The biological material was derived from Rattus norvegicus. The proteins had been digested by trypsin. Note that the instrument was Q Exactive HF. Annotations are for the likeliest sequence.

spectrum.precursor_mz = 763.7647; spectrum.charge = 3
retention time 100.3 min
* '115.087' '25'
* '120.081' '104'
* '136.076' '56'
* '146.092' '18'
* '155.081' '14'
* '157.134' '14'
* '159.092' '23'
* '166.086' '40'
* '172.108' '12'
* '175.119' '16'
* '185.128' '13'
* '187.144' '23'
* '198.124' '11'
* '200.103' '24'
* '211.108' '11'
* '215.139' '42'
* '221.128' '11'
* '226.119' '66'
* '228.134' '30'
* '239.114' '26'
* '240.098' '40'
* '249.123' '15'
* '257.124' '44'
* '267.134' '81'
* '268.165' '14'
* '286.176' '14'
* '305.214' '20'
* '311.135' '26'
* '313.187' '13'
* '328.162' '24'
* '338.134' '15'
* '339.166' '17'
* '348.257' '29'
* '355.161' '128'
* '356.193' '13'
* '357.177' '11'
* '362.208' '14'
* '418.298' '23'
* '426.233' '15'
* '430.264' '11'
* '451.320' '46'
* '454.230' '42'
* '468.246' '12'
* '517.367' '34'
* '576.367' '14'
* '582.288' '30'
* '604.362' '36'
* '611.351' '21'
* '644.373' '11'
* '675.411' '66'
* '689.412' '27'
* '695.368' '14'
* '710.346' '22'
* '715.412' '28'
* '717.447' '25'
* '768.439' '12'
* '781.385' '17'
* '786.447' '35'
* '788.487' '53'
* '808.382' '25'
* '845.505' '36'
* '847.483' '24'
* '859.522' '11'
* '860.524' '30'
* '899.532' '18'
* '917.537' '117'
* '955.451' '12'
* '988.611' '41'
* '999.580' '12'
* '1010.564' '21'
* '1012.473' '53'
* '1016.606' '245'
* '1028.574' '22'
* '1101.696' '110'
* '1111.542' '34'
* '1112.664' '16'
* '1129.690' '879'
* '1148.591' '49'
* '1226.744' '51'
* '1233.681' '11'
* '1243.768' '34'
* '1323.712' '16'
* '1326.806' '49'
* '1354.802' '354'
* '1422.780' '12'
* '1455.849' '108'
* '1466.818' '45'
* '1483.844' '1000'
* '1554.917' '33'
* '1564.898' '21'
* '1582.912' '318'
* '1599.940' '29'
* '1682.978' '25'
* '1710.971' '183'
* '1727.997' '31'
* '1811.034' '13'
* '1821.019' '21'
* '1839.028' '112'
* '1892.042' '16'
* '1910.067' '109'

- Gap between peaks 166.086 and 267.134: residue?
  With a residue mass of 101.048, threonine (T) matches the gap of 101.048.

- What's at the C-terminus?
  Phenylalanine, i.e. F.

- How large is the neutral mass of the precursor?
  It is 2288.272 Da, since (m/z − 1.00728) × 3 gives that value.

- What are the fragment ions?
    166.086 y1 +F
  267.134 y2 +T
  675.411 b3 +(tmtpro)-RVD
  917.537 b5 +IE
  1016.606 b6 +V
  1129.690 b7 +L
  1226.744 b8 +P
  1354.802 b9 +Q
  1483.844 b10 +E
  1582.912 b11 +V
  1710.971 b12 +Q
  1839.028 b13 +Q
  1910.067 b14 +A
  249.123 y2-H2O
  362.208 y3-H2O
  899.532 b5-H2O
  999.580 b6-NH3
  1112.664 b7-NH3
  1466.818 b10-NH3
  1564.898 b11-H2O
  847.483 b12-NH3++
  1821.019 b13-H2O
  1892.042 b14-H2O
  988.611 a6
  1101.696 a7
  1326.806 a9
  1455.849 a10
  1554.917 a11
  1682.978 a12
  1811.034 a13
  157.134 internal-AL-CO
  172.108 internal-QA-CO
  185.128 internal-AL
  187.144 internal-LT-CO
  198.124 internal-PQ-CO
  200.103 internal-QA
  215.139 internal-LT
  226.119 internal-PQ
  228.134 internal-VQ
  257.124 internal-QQ
  268.165 internal-ALT-H2O
  286.176 internal-ALT
  313.187 internal-QAL
  328.162 internal-QQA
  339.166 internal-QEV-H2O
  355.161 internal-PQE
  356.193 internal-VQQ
  357.177 internal-QEV
  454.230 internal-PQEV
  468.246 internal-LPQE
  582.288 internal-PQEVQ
  710.346 internal-PQEVQQ
  120.081 imm F
  305.214 tag ion

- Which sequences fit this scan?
  (tmtpro)-RVDIEVLPQEVQQALTF [very high, 99%]

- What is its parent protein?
  MAP kinase-activating death domain protein (Madd, O08873), residues 265 to 281.